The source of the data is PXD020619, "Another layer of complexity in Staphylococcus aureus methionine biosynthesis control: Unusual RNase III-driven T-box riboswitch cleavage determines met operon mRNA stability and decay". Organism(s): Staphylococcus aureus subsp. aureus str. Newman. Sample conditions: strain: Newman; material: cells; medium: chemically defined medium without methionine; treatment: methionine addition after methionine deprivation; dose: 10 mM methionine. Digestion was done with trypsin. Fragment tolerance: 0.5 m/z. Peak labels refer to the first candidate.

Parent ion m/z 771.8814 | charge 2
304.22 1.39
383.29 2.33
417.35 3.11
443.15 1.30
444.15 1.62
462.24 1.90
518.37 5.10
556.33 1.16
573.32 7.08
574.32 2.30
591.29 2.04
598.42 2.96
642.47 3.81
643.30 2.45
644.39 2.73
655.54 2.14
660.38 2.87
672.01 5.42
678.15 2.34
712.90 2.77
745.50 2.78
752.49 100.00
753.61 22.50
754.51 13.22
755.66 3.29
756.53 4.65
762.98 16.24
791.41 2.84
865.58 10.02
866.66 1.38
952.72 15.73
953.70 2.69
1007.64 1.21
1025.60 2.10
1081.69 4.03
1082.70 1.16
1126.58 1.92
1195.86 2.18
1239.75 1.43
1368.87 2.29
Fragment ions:
304.22	y(2) +ER
417.35	y(3) +I
518.37	y(4) +T
655.54	y(5) +H
752.49	y(6) +P
865.58	y(7) +I
952.72	y(8) +S
1081.69	y(9) +E
598.42	y(10)++ +N
672.01	y(11)++ +F
462.24	b(4)
591.29	b(5) +E
791.41	b(7) +SI
1025.60	b(9) +PH
1126.58	b(10) +T
1239.75	b(11) +I
1368.87	b(12) +E
573.32	b(5)-H2O
660.38	b(6)-H2O
762.98	precursor-H2O++
753.61	y(6) isotope
866.66	y(7) isotope
953.70	y(8) isotope
1082.70	y(9) isotope
Best hit: EAFNESIPHTIER
Match confidence: 50%
Other candidates: EAFNESIPHTLER, 50%
The I/L forms fit the peaks equally well.
Measured neutral mass: 1541.748 Da